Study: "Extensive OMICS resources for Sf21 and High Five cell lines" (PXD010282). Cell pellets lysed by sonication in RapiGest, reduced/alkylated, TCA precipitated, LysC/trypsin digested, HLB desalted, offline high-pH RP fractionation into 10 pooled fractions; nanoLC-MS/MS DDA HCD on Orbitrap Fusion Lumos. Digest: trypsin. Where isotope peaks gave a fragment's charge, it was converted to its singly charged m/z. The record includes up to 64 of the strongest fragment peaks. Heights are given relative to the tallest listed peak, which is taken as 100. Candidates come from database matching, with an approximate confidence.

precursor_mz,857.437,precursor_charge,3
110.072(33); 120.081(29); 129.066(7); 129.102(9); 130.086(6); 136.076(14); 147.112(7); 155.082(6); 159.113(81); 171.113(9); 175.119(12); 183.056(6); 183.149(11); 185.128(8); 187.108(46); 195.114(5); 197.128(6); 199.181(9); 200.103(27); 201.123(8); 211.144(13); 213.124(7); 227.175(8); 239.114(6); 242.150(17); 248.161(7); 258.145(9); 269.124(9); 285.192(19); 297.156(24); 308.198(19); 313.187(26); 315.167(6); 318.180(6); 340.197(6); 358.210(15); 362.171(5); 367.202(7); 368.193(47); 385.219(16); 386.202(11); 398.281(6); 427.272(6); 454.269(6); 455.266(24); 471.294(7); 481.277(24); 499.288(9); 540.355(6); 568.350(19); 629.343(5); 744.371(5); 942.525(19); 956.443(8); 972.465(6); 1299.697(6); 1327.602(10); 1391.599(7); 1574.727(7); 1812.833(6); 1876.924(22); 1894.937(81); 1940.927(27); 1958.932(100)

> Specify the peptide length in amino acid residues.
It has 24 residues.

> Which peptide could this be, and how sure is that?
SVAGALIPPLFISNM[Oxidation]SPDDMLHTK (very strong)

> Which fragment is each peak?
147.112 (y1) | 248.161 (y2) | 385.219 (y3) | 629.343 (y5) | 744.371 (y6) | 956.443 (y8) | 1391.599 (y12) | 1958.932 (y17) | 187.108 (b2) | 258.145 (b3) | 315.167 (b4) | 386.202 (b5) | 499.288 (b6) | 129.102 (y1-H2O) | 130.086 (y1-NH3) | 1327.602 (y12-CH4SO) | 1894.937 (y17-CH4SO) | 1940.927 (y17-H2O) | 297.156 (b4-H2O) | 368.193 (b5-H2O) | 481.277 (b6-H2O) | 159.113 (a2) | 358.210 (a5) | 471.294 (a6) | 129.066 (int AG) | 171.113 (int VA) | 183.149 (int IP-CO) | 185.128 (int AL) | 195.114 (int PP) | 199.181 (int LI-CO) | 200.103 (int AGA) | 201.123 (int IS) | 211.144 (int IP) | 227.175 (int LI) | 239.114 (int HT) | 242.150 (int GAL) | 308.198 (int IPP) | 313.187 (int AGAL) | 455.266 (int PPLF) | 568.350 (int PPLFI) | 110.072 (immonium H) | 120.081 (immonium F)

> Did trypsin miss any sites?
Missed cleavages: none.